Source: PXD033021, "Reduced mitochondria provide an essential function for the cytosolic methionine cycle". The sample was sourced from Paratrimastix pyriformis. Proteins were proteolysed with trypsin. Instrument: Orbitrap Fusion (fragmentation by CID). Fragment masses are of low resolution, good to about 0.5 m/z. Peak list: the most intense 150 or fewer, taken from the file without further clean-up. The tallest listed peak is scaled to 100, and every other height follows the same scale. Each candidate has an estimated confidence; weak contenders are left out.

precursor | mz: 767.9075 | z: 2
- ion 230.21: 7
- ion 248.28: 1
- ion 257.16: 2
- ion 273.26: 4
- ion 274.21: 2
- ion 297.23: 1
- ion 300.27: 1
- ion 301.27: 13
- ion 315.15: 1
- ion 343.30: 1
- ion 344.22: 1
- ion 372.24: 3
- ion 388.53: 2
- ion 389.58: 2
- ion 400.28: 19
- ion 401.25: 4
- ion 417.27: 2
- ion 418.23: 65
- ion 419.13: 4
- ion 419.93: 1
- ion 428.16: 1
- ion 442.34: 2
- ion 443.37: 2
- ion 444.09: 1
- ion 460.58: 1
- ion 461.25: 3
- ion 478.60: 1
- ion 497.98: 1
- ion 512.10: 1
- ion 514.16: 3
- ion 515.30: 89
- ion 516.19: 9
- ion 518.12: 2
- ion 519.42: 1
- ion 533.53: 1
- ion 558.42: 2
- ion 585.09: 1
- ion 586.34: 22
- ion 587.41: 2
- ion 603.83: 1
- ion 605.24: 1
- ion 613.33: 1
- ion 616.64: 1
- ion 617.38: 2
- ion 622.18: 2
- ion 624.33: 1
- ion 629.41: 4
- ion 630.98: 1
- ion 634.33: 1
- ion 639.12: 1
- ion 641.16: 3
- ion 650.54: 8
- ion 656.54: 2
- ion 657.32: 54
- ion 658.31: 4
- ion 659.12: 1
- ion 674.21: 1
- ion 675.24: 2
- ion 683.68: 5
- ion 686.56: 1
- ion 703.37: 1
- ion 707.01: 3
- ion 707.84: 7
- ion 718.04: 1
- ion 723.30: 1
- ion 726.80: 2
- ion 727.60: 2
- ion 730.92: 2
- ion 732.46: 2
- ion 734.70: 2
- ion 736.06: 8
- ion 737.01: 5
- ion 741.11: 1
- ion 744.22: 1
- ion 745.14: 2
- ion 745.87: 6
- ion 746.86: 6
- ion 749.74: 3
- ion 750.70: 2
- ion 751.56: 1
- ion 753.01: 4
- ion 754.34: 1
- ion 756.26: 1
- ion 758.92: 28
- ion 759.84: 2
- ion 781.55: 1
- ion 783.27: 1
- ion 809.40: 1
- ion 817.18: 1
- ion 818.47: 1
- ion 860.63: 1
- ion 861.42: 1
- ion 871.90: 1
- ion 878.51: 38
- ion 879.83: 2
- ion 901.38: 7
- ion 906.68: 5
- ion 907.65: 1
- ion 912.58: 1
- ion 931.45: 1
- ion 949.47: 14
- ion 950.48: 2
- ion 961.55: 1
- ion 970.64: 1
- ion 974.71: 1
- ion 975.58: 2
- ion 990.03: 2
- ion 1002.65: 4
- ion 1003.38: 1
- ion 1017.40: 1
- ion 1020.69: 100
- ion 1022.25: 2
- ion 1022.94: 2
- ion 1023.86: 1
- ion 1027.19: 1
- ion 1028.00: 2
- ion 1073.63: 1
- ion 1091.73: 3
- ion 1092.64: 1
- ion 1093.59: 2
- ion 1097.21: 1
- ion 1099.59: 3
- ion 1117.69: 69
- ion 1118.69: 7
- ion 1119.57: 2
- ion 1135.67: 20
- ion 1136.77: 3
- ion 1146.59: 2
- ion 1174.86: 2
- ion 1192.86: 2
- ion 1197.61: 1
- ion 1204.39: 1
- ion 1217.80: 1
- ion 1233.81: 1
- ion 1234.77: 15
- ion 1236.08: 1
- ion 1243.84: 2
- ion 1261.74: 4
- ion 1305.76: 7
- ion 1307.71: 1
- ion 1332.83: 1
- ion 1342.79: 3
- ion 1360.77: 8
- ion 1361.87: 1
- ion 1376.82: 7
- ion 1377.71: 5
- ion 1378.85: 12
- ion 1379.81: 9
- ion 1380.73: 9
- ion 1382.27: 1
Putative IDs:
1) [TMT6plex]-AVDAAPFTDGSVR, almost certain, 99%
Modified residues: a TMT 6/10/11-plex tag on the N-terminus; Matched intensity: 71%; Backbone bonds with an ion: 10 of 12; Neutral mass: 1533.800 Da; Order not fixed by the main ion series: P6-F7, G10-S11
Annotation: y2-17 257.16, a1 273.26, y2 274.21, b1 301.27, a2 372.24, b2 400.28, y4 418.23, y4 iso1 419.13, b3 515.30, b3 iso1 516.19, a4 558.42, b4 586.34, b4 iso1 587.41, y6-17 617.38, a5 629.41, b5 657.32, b5 iso1 658.31, precursor-18^2 758.92, y8 878.51, b7 901.38, y9 949.47, y9 iso1 950.48, b8 1002.65, y10 1020.69, b9-18 1099.59, b9 1117.69, b9 iso1 1118.69, y11 1135.67, y11 iso1 1136.77, a10 1146.59, y12 1234.77, b11 1261.74, b12-18 1342.79, b12 1360.77, b12 iso1 1361.87